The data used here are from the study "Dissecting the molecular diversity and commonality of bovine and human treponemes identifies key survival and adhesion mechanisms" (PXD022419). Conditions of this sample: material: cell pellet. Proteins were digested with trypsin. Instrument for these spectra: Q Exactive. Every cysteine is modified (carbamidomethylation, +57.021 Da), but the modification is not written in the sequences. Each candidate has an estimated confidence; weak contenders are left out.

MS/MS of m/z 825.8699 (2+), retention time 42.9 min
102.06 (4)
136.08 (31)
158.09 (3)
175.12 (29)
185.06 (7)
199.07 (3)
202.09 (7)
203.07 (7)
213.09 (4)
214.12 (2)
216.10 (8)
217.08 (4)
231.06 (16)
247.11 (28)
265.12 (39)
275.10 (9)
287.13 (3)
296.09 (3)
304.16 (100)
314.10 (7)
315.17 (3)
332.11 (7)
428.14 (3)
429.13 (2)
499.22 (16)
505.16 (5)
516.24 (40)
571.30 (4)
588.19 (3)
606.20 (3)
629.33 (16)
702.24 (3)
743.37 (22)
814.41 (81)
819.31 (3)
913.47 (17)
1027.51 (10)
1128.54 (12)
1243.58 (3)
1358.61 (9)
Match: EYDDTNVANLPDER
Certainty: confident, 99%
Elemental formula: C68H103N19O29
Share of listed intensity explained: 89%
From protein: Cytoplasmic filament protein A (HMPREF9195_01618, A0AA87TEN0)
Neutral mass: 1649.725 Da
Marked peaks: a1 (102.06), imm. Y (136.08), y1-NH3 (158.09), y1 (175.12), internal DT-H2O (199.07), internal DD-CO (203.07), internal PD (213.09), internal NV (214.12), internal TN (216.10), internal DT (217.08), internal DD (231.06), a2 (265.12), b2-H2O (275.10), y2-NH3 (287.13), y2 (304.16), internal DDT-H2O (314.10), internal TNV (315.17), internal DDT (332.11), y4-NH3 (499.22), b4-H2O (505.16), y4 (516.24), b5-H2O (606.20), y5 (629.33), y6 (743.37), y7 (814.41), b7-H2O (819.31), y8 (913.47), y9 (1027.51), y10 (1128.54), y11 (1243.58), y12 (1358.61)